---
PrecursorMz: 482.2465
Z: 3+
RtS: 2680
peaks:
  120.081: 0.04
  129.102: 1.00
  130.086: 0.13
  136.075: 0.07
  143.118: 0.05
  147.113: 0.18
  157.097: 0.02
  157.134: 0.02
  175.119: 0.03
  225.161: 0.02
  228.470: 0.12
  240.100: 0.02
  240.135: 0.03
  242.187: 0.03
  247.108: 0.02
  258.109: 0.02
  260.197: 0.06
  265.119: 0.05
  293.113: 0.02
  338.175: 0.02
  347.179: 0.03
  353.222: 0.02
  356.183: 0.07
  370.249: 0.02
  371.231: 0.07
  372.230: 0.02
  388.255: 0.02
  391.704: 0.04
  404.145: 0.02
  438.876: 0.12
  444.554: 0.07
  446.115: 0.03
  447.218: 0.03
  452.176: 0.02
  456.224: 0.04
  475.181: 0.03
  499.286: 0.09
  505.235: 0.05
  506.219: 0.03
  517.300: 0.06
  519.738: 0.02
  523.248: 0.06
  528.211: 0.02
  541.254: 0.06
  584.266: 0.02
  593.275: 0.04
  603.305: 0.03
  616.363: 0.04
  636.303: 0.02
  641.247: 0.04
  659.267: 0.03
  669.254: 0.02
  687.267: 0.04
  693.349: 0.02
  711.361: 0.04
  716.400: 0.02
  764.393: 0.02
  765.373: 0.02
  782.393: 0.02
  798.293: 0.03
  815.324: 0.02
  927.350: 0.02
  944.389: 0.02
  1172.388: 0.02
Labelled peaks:
y1: 147.113
y2: 260.197
y3: 388.255
y4: 541.254
y6: 711.361
y6++: 356.183
y7: 782.393
y7++: 391.704
y8++: 456.224
y11+++: 444.554
b2: 242.187
b3: 371.231
b10++: 593.275
y1-H2O: 129.102
y1-NH3: 130.086
y4-H2O: 523.248
y6-H2O: 693.349
y6-H2O++: 347.179
y7-H2O: 764.393
y7-NH3: 765.373
y8-H2O++: 447.218
b2-NH3: 225.161
b3-H2O: 353.222
b10-H2O++: 584.266
imm. Y: 136.075
Proposed peptide: LKEYEAAVEQLK with an aluminium ion in place of three protons (+23.958 Da) (unlocalised), probability 90%
Neutral mass: 1443.718 Da

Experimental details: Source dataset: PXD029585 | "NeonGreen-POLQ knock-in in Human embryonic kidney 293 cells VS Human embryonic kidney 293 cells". Organism of origin: Homo sapiens. enzyme=trypsin. The measurements used Orbitrap Exploris 480 as the mass spectrometer and HCD for fragmentation.